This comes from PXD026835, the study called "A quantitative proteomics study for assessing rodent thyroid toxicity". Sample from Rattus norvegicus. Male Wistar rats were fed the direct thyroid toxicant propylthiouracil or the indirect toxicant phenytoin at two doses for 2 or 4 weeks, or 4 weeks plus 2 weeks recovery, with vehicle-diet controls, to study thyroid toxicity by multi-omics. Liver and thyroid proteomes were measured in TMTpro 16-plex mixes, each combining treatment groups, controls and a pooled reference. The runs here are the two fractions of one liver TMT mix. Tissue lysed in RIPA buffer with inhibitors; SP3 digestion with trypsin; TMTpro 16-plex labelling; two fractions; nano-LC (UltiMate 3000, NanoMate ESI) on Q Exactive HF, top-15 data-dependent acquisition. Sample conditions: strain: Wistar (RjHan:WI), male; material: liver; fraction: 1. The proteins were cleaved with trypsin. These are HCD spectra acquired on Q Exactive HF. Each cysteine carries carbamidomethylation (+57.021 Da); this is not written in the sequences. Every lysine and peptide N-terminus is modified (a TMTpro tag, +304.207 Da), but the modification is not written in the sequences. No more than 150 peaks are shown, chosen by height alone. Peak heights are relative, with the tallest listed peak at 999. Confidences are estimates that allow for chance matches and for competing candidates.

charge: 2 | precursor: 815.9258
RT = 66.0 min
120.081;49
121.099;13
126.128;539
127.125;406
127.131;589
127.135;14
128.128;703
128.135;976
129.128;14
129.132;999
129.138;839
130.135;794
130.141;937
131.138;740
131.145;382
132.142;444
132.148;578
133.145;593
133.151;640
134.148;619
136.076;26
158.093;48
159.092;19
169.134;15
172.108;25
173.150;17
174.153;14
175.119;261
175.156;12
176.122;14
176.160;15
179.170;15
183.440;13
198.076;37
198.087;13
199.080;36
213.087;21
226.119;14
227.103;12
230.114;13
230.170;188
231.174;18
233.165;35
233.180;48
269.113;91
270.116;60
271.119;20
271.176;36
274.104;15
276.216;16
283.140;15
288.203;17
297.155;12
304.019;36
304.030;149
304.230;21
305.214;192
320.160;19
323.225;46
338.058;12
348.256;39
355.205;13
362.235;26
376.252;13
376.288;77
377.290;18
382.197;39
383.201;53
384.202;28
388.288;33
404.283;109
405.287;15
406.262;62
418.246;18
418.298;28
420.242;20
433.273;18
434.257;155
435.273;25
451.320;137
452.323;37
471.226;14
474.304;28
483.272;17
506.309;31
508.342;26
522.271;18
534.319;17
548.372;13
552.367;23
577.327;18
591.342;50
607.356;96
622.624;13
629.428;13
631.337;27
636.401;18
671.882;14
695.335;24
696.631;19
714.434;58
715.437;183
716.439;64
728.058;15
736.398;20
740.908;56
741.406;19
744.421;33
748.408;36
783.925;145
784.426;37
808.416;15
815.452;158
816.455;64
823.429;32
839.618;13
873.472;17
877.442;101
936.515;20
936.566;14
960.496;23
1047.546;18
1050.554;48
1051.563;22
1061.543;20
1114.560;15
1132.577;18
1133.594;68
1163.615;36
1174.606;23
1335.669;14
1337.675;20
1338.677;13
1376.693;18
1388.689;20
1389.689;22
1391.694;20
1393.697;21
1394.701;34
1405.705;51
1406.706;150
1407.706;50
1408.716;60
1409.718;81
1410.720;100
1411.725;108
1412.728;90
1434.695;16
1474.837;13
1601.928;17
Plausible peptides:
- EM(ox)NLSETAFIR - secure, 99%
Formula: C64[13C]7H116N16[15N]2O23S
Calculated mass: 1629.8357 Da
Matched intensity: 77%
Bond coverage: 10 of 10
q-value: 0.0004
Interpreted peaks: 120.081 -> imm(F), 126.128 -> reporter, 127.125 -> reporter, 127.131 -> reporter, 127.135 -> reporter, 128.128 -> reporter, 128.135 -> reporter, 129.128 -> reporter, 129.132 -> reporter, 129.138 -> reporter, 130.135 -> reporter, 130.141 -> reporter, 131.138 -> reporter, 131.145 -> reporter, 132.142 -> reporter, 132.148 -> reporter, 133.145 -> reporter, 133.151 -> reporter, 134.148 -> reporter, 158.093 -> y1-NH3, 175.119 -> y1, 176.122 -> y1 13C, 271.176 -> y2-NH3, 288.203 -> y2, 305.214 -> whole tag, 320.160 -> TAF internal, 406.262 -> a1, 418.246 -> y3-NH3, 434.257 -> b1, 435.273 -> y3, 506.309 -> y4, 607.356 -> y5, 631.337 -> b3-CH4SO, 695.335 -> b3, 736.398 -> y6, 744.421 -> b4-CH4SO, 783.925 -> precursor-CH4SO²⁺, 784.426 -> precursor-CH4SO²⁺ 13C, 808.416 -> b4, 823.429 -> y7, 877.442 -> b5-H2O, 936.515 -> y8, 960.496 -> b6-CH4SO, 1050.554 -> y9, 1051.563 -> y9 13C, 1061.543 -> b7-CH4SO, 1132.577 -> b8-CH4SO, 1133.594 -> y10-CH4SO